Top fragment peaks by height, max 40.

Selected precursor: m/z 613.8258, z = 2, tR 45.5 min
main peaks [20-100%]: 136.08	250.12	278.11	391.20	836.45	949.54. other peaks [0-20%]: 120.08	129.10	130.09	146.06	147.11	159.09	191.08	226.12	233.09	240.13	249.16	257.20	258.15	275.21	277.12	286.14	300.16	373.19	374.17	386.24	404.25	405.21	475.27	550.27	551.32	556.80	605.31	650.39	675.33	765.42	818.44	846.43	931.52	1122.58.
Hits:
1. NYLADVFEKK: 0.99
Calculated mass: 1225.6343 Da; Precursor error: +2.2 ppm; Intensity explained: 88%; Bonds covered: 9 of 9; Protein's organism: Homo sapiens
Marked peaks: immonium F = 120.08, y1-H2O = 129.10, y1-NH3 = 130.09, immonium Y = 136.08, y1 = 147.11, EK-H2O internal = 240.13, a2 = 250.12, y2-H2O = 257.20, EK internal = 258.15, y2 = 275.21, FE internal = 277.12, b2 = 278.11, ADV internal = 286.14, LAD internal = 300.16, b3-H2O = 373.19, b3-NH3 = 374.17, y3-H2O = 386.24, b3 = 391.20, y3 = 404.25, FEK internal = 405.21, y8 2+ = 475.27, y4 = 551.32, y9 2+ = 556.80, prec-NH3 2+ = 605.31, y5 = 650.39, y6 = 765.42, y7-H2O = 818.44, y7 = 836.45, y8-H2O = 931.52, y8 = 949.54

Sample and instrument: Sampled organism(s): Homo sapiens. Fragmentation = HCD.